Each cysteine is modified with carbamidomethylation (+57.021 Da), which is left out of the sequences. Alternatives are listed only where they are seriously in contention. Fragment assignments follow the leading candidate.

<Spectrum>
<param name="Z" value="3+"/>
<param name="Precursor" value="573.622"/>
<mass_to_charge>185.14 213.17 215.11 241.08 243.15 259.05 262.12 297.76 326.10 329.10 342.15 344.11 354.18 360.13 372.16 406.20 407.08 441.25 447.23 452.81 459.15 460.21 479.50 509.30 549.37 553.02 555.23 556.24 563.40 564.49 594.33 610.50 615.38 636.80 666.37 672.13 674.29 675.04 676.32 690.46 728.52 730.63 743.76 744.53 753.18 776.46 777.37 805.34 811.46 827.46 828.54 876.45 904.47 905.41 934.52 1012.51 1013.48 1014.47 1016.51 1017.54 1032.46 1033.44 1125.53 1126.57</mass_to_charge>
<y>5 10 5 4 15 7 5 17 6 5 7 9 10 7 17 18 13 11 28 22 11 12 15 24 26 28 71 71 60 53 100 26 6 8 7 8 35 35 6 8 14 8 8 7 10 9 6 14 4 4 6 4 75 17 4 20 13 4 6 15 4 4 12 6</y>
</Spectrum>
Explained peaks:
241.08,b2-H2O
259.05,b2
297.76,y5^2+
342.15,y3-H2O
344.11,a3
354.18,b3-H2O or y6^2+
360.13,y3
372.16,b3
441.25,b7-H2O^2+
447.23,y4
479.50,y8^2+
553.02,y9^2+
563.40,b9^2+
594.33,y5
610.50,y10^2+
615.38,b5
636.80,b10^2+
674.29,y11^2+
690.46,y6-NH3
728.52,b12-H2O^2+
1012.51,b8
1013.48,b8 M+1
1125.53,b9
1126.57,b9 M+1
Interpretation: [Formyl]-ETLQDFHLIFSNAR (confidence 0.60); alternatively ET[Formyl]LQDFHLIFSNAR (confidence 0.30)
The site of the modification is ambiguous.
From protein: Transcription regulatory protein SNF2 (SNF2, P22082)
Location: 1615-1628
Taxon: Saccharomyces cerevisiae
Precursor neutral mass: 1717.844 Da

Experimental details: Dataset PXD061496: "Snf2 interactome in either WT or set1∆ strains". Taxon: Saccharomyces cerevisiae. Protease for the digest: trypsin. Measured on Orbitrap Fusion. MS2 resolution: low (0.5 m/z tolerance).